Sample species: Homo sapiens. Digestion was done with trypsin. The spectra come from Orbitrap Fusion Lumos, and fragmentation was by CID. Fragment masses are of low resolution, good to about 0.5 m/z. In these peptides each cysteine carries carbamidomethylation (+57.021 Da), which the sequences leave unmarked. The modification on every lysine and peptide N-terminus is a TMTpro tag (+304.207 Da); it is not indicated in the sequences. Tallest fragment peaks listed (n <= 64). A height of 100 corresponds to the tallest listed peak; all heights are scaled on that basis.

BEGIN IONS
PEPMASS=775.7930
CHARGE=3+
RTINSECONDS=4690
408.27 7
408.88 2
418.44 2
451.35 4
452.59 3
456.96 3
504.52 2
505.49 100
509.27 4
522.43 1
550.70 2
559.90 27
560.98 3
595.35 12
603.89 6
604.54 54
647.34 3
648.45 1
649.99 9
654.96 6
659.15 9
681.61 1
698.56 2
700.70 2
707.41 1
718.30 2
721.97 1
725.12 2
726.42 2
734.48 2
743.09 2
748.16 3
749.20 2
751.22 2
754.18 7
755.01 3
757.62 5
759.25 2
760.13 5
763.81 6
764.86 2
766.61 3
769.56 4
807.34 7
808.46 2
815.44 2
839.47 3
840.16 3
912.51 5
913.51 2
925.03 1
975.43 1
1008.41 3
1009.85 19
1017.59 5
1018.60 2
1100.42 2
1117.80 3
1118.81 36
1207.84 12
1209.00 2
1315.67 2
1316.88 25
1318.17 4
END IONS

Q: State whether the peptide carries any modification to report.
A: No, there is none to report.

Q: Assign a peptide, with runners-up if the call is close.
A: VTSTNPLTPTPPPPVAK, probability 99%

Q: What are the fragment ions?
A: 451.35: y1; 456.96: y6++; 1009.85: y7; 1207.84: y9; 604.54: y9++; 654.96: y10++; 760.13: y12++; 505.49: b2; 1017.59: b7; 1118.81: b8; 559.90: b8++; 1316.88: b10; 659.15: b10++; 504.52: y2-H2O; 595.35: y9-H2O++; 649.99: b10-H2O++; 1018.60: b7 13C; 1209.00: y9 13C

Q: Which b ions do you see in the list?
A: b2, b7, b8 and b10.

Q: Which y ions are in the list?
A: y1, y6, y7, y9, y10 and y12.